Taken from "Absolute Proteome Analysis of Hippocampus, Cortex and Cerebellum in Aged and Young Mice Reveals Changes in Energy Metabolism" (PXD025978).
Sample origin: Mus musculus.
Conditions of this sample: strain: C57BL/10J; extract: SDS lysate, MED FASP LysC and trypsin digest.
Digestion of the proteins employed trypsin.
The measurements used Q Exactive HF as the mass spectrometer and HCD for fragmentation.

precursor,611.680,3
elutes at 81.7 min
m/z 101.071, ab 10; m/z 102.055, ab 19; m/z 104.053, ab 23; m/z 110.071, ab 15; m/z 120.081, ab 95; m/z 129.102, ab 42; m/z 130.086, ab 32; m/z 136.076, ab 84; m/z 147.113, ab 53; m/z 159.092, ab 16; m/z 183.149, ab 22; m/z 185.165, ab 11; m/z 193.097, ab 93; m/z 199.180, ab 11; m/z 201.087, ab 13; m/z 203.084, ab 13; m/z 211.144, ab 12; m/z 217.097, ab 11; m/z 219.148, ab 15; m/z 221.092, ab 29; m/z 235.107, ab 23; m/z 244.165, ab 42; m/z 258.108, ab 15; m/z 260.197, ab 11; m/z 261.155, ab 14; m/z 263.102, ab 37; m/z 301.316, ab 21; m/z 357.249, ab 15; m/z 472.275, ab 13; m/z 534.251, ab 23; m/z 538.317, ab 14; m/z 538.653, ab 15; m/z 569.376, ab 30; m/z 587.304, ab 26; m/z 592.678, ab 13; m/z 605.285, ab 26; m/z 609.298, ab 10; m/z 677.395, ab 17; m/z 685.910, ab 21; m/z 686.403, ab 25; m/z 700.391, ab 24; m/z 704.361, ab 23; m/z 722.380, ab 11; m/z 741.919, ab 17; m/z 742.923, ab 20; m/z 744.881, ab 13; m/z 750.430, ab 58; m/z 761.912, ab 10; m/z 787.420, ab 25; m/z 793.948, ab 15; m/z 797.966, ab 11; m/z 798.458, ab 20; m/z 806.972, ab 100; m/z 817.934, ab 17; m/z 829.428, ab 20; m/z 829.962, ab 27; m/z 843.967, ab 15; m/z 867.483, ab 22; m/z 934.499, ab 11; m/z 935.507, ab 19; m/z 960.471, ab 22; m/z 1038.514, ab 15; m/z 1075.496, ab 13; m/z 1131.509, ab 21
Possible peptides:
1) GYLEELVRLRESQLK - 90%
Elemental formula: C81H137N23O25; Bond coverage: 5 of 14; Protein match: RUN domain-containing protein 3A (Rundc3a, O08576); Residues: 266-280; Species: Mus musculus; Neutral mass: 1832.018 Da; Residues whose order the peaks leave open: G1-Y2, E5-Q13
Peak labels:
806.972  y13++
193.097  a2
136.076  imm. Y
750.430  y12++
147.113  y1
129.102  y1-H2O
130.086  y1-NH3
221.092  b2
587.304  y5-NH3
787.420  b13++
685.910  y11++
798.458  y13-NH3++
102.055  imm. E
741.919  y12-NH3++
677.395  y11-NH3++
843.967  b14++
538.653  y13+++ isotope
538.317  y13+++
203.084  b2-H2O
797.966  y13-H2O++
260.197  y2
101.071  imm. Q
Further peaks fit a co-eluting peptide: GDYFRYLSEVASGENK (3+, m/z 612.30): y2 261.155, y5 534.251, y6 605.285, y7 704.361, b9 1131.509